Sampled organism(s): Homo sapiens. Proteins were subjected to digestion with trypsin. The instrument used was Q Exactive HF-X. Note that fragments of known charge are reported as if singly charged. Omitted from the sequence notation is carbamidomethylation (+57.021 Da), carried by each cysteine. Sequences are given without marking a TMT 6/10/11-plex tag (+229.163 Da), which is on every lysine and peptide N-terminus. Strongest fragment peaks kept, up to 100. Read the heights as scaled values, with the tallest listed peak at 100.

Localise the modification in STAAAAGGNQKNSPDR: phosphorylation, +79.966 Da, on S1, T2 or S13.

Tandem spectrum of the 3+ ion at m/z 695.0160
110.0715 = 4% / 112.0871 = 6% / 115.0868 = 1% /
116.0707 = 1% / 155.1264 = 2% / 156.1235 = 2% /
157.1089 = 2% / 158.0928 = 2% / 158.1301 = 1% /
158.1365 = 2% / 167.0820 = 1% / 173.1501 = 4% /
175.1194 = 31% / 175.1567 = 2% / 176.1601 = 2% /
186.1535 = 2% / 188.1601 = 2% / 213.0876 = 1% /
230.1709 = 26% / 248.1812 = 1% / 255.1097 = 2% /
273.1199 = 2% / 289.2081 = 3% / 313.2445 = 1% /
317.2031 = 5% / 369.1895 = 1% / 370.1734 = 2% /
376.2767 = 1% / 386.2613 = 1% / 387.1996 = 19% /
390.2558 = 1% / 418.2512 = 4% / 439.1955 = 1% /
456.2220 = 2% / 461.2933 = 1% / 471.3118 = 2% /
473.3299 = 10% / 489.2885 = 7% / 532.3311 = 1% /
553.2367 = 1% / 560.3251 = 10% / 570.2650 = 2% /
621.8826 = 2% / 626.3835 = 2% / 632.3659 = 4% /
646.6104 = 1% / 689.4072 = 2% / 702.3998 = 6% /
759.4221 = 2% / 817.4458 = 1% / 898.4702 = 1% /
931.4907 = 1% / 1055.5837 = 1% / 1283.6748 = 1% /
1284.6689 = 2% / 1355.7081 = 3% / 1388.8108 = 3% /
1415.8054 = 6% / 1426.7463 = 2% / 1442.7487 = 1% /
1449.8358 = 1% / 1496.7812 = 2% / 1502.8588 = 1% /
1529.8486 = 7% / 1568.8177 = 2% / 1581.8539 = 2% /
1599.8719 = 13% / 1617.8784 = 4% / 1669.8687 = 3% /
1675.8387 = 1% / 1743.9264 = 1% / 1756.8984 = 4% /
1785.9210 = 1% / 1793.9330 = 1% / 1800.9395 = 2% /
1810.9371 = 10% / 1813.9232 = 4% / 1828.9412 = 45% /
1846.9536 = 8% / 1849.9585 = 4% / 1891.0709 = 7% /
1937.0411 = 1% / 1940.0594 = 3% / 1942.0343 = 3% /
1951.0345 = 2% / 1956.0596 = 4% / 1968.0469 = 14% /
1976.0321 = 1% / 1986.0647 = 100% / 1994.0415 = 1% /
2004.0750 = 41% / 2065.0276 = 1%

STAAAAGGNQKNS[Phospho]PDR, with S13 as the site. Ion(s) b3 at 489.2885, b4 at 560.3251 and b12 at 1529.8486: match for S13, no match for T2. ion(s): b3 at 489.2885, b4 at 560.3251 and b12 at 1529.8486 | fits: S13 | does not fit: S1.

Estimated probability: 99%
Peak identities:
112.0871 → R-NH3 immonium
157.1089 → y1-H2O
158.0928 → y1-NH3
175.1194 → y1
230.1709 → whole tag
273.1199 → y2-NH3
289.2081 → a1
317.2031 → b1
369.1895 → y3-H2O
370.1734 → y3-NH3
387.1996 → y3
390.2558 → a2
418.2512 → b2
456.2220 → y4-H3PO4
461.2933 → a3
489.2885 → b3
532.3311 → a4
560.3251 → b4
570.2650 → y5-H3PO4
702.3998 → b6
759.4221 → b7
1055.5837 → y7-H3PO4
1283.6748 → y10-H3PO4
1284.6689 → y10-H3PO4+i
1415.8054 → b11
1496.7812 → y13-H3PO4
1529.8486 → b12
1810.9371 → b15-H3PO4